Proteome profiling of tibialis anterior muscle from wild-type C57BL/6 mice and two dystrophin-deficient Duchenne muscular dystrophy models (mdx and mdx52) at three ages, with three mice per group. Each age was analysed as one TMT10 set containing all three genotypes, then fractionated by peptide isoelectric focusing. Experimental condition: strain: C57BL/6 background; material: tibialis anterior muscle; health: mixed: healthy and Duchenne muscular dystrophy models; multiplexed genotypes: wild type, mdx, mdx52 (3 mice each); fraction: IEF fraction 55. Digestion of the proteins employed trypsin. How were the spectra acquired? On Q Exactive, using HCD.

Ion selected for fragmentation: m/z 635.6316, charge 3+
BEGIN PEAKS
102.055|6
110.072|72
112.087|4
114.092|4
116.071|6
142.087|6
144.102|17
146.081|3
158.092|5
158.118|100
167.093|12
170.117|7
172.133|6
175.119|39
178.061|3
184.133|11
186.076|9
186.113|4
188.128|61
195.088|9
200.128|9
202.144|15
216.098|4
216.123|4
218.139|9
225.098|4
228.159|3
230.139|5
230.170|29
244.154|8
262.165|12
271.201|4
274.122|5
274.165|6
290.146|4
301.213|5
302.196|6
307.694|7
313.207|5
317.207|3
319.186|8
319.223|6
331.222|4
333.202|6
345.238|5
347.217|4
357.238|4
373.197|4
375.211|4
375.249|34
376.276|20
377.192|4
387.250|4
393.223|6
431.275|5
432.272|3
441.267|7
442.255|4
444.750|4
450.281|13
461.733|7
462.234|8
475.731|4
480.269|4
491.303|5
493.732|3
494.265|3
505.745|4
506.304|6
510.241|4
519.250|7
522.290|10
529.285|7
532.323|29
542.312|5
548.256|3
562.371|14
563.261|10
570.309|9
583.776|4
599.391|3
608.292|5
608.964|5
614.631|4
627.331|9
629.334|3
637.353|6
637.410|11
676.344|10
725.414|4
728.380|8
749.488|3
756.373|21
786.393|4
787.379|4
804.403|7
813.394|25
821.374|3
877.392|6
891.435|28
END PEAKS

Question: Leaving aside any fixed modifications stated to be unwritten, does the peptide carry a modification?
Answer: Yes, as follows: a TMT 6/10/11-plex tag on the N-terminus, oxidation on M1 and carbamidomethylation on C11.

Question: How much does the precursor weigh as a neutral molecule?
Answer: 1903.873 Da, obtained as 3 × (m/z − 1.00728).

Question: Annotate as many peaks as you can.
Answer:
102.055 Imm-E
110.072 Imm-H
112.087 Imm-R-17
158.092 y_1-17
175.119 y_1
230.170 whole tag
290.146 y_2
441.267 b_2-64
505.745 y_8-18(2+)
563.261 y_4
570.309 b_3-64
627.331 b_4-64
676.344 y_5
756.373 b_5-64
786.393 y_6-18
787.379 y_6-17
804.403 y_6
813.394 b_6-64
877.392 b_6
891.435 y_7

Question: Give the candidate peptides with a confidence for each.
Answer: [+229.1629]-M[+15.9949]QEGEGHSQLC[+57.0215]LDR [very strong]